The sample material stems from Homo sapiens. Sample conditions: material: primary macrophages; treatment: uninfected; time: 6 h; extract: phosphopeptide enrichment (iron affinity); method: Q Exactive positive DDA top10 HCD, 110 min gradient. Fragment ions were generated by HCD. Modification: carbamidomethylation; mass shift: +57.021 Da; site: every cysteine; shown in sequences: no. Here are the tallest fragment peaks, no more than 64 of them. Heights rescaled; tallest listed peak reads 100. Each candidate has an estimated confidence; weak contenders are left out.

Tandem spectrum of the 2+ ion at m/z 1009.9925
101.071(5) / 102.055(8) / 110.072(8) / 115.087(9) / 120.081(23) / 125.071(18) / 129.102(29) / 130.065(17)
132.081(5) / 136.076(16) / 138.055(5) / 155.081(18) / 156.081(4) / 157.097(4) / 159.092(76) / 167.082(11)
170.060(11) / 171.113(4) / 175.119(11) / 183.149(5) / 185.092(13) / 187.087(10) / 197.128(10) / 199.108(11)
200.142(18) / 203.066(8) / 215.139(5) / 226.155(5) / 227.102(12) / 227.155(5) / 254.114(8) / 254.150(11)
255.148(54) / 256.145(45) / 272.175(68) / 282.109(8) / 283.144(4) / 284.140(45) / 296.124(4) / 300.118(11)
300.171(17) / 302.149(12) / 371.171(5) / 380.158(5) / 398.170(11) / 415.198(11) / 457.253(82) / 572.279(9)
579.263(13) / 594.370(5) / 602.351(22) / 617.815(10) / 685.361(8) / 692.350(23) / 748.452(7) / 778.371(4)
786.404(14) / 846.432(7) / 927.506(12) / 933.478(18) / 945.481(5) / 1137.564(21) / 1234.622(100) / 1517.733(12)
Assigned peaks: 175.12 (y_1+ +R), 272.18 (y_2+ +P), 457.25 (y_4+ +GQ), 572.28 (y_5+ +D), 685.36 (y_6+ +L), 786.40 (y_7+ +T), 933.48 (y_8+ +F), 1137.56 (y_10+ +GF), 1234.62 (y_11+ +P), 617.82 (y_11++), 300.17 (b_2+ +WL), 415.20 (b_3+ +D), 255.15 (y_2-NH3+), 155.08 (int. PG), 157.10 (int. SP-CO), 167.08 (int. SP-H2O), 185.09 (int. SP), 197.13 (int. TL-H2O), 203.07 (int. DS), 215.14 (int. TL), 256.15 (int. PW-CO), 282.11 (int. DSP-H2O), 284.14 (int. PW), 300.12 (int. DSP), 302.15 (int. PGF), 371.17 (int. SPW), 398.17 (int. DGQP), 101.07 (immonium Q), 120.08 (immonium F), 159.09 (immonium W)
Interpretation: WLDSPWPGFFTLDGQPR [near certain]
Precursor mass error: +0.9 ppm
Explained intensity: 68%
From protein: 2-oxoglutarate dehydrogenase complex component E1 (OGDH, Q02218)
Protein positions: 584-600
Stretches of unproven order: W1-L2, S4-W6, G8-F9, G14-Q15